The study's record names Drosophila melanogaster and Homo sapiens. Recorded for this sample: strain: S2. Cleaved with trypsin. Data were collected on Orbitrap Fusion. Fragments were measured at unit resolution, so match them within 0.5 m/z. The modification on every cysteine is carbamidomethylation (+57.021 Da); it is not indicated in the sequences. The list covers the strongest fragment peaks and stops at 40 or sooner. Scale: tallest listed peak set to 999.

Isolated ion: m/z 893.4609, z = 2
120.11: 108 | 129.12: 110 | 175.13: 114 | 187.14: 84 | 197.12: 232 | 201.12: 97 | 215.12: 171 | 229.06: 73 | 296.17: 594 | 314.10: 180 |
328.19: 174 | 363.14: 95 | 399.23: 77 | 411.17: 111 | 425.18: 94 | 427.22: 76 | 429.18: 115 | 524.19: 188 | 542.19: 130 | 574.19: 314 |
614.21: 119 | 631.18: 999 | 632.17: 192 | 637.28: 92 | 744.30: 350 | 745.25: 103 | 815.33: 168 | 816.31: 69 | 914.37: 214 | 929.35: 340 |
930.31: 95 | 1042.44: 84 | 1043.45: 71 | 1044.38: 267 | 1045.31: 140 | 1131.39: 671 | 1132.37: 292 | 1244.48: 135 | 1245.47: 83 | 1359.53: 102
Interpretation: LTVLDLSDNALGPNGMR
Probability correct: 99%
Formula: C75H128N22O26S | Monoisotopic mass: 1784.9091 Da | Mass error: -1.0 ppm | Intensity explained: 85% | Bond coverage: 13 of 16 | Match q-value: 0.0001
Ion assignments:
- 175.13: y1
- 363.14: y3
- 574.19: y5
- 631.18: y6
- 744.30: y7
- 815.33: y8
- 929.35: y9
- 1044.38: y10
- 1131.39: y11
- 1244.48: y12
- 1359.53: y13
- 215.12: b2
- 314.10: b3
- 427.22: b4
- 542.19: b5
- 1042.44: b10
- 614.21: y6-NH3
- 197.12: b2-H2O
- 296.17: b3-H2O
- 524.19: b5-H2O
- 637.28: b6-H2O
- 187.14: a2
- 399.23: a4
- 632.17: y6 M+1
- 745.25: y7 M+1
- 816.31: y8 M+1
- 930.31: y9 M+1
- 1045.31: y10 M+1
- 1132.37: y11 M+1
- 1245.47: y12 M+1